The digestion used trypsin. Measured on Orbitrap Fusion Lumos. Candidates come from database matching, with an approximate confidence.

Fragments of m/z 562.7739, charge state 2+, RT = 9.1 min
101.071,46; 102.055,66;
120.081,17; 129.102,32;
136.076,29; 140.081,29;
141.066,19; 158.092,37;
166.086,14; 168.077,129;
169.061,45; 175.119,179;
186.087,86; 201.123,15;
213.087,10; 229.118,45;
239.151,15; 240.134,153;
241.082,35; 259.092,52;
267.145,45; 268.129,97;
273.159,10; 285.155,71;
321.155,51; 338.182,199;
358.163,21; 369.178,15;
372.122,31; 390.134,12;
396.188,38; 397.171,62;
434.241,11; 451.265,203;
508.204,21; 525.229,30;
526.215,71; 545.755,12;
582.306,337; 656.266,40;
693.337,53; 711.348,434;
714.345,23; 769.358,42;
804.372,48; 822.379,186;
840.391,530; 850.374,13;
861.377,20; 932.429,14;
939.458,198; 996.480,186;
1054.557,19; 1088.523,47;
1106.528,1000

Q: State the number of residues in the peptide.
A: The peptide is 9 residues long.

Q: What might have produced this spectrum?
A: QGVEEMLYR [99%]

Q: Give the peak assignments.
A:
m/z 101.071: a_1
m/z 102.055: imm(E)
m/z 136.076: imm(Y)
m/z 158.092: a_2
m/z 168.077: b_2-H2O
m/z 169.061: b_2-NH3
m/z 175.119: y_1
m/z 186.087: b_2
m/z 201.123: int VE-CO
m/z 229.118: int VE
m/z 241.082: int EE-H2O
m/z 259.092: int EE
m/z 267.145: b_3-H2O
m/z 268.129: b_3-NH3
m/z 285.155: b_3
m/z 321.155: y_2-NH3
m/z 338.182: y_2
m/z 358.163: int VEE
m/z 372.122: int EEM-H2O
m/z 390.134: int EEM
m/z 396.188: b_4-H2O
m/z 397.171: b_4-NH3
m/z 434.241: y_3-NH3
m/z 451.265: y_3
m/z 525.229: b_5-H2O
m/z 526.215: b_5-NH3
m/z 582.306: y_4
m/z 656.266: b_6-H2O
m/z 693.337: y_5-H2O
m/z 711.348: y_5
m/z 769.358: b_7-H2O
m/z 822.379: y_6-H2O
m/z 840.391: y_6
m/z 939.458: y_7
m/z 996.480: y_8

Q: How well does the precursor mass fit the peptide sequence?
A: By calculation the m/z is 562.7739, which means an error of 0.0 ppm.

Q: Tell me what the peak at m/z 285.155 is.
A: The peak at m/z 285.155 is the ion b_3, which here means the first 3 residues (QGV), charge 1+.